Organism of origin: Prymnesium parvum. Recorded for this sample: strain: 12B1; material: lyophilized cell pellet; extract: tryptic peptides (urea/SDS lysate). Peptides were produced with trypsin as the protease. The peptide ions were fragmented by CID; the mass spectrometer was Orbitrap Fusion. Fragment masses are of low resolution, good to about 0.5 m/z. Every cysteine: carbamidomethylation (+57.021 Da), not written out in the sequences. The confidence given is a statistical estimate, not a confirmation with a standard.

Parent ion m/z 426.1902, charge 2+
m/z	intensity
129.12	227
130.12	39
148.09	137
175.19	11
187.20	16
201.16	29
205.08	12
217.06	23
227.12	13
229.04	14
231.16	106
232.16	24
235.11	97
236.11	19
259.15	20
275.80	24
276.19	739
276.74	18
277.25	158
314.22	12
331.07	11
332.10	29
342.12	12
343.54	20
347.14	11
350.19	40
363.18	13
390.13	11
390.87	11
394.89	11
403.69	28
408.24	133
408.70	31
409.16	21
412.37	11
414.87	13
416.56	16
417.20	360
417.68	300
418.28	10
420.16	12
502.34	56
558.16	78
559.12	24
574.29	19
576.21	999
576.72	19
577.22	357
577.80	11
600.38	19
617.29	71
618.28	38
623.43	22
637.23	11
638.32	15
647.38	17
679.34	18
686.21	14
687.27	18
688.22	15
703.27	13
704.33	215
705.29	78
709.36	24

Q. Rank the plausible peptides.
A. FKPEDSE
Estimated confidence: 95%

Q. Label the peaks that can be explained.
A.
148.09  y_1 +E
235.11  y_2 +S
350.19  y_3 +D
576.21  y_5 +PE
276.19  b_2 +FK
502.34  b_4 +PE
617.29  b_5 +D
217.06  y_2-H2O
332.10  y_3-H2O
558.16  y_5-H2O
704.33  y_6 or b_6
417.20  parent-H2O++
559.12  y_5-H2O 13C
618.28  b_5 13C